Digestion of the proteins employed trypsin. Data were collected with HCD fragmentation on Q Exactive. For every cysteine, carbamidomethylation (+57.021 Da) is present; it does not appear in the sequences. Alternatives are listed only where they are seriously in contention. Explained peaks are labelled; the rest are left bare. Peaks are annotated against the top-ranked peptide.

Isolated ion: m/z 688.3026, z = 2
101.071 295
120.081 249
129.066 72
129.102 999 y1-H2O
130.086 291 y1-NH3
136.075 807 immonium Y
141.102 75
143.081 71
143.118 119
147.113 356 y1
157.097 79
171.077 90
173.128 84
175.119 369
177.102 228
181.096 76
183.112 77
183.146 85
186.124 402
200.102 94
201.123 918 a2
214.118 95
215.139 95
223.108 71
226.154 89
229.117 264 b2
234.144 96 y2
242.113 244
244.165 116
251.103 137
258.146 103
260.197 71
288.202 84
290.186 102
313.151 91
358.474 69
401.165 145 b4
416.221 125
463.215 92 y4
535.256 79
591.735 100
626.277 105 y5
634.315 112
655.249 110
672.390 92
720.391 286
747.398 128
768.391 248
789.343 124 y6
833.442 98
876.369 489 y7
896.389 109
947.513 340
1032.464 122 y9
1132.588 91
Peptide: DLDGVSYYNDSK
Est. probability: 0.99
Molecular formula: C59H86N14O24 | Monoisotopic mass: 1374.5939 Da | Cleavages seen: 9 of 11 | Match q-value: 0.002